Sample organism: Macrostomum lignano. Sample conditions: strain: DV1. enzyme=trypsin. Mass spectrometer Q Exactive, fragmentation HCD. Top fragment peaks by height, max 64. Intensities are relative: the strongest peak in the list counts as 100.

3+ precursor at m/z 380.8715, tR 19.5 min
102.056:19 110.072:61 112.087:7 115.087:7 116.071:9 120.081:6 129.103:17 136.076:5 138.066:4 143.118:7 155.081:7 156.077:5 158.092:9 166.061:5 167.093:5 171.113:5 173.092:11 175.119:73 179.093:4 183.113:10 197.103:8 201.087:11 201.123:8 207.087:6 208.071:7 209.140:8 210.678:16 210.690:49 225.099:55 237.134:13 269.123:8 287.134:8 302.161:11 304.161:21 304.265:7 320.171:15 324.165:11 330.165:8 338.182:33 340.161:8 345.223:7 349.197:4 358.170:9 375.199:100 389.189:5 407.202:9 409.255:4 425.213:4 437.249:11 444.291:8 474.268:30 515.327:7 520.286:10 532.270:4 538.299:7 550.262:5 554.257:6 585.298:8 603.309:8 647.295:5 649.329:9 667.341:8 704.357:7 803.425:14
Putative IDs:
#1 LSHVTEVAER	0.99
Monoisotopic mass: 1139.5935 Da
Precursor mass error: -0.7 ppm
Intensity explained: 74%
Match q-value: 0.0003
Observed mass: 1139.593 Da
Order not fixed by the main ion series: L1-S2
Peak annotations: 102.056 immonium E, 110.072 immonium H, 112.087 immonium R-NH3, 143.118 int VA-CO, 158.092 y1-NH3, 171.113 int VA, 173.092 int AE-CO, 175.119 y1, 183.113 b2-H2O, 197.103 int SH-CO, 201.087 int AE, 201.123 b2, 207.087 int SH-H2O, 209.140 int HV-CO, 225.099 int SH, 237.134 int HV, 287.134 y2-NH3, 302.161 y5++, 304.161 y2, 320.171 b3-H2O, 324.165 int SHV, 330.165 int VTE, 338.182 b3, 358.170 y3-NH3, 375.199 y3, 409.255 a4, 425.213 int SHVT, 437.249 b4, 474.268 y4, 520.286 b5-H2O, 538.299 b5, 585.298 y5-H2O, 603.309 y5, 649.329 b6-H2O, 667.341 b6, 704.357 y6, 803.425 y7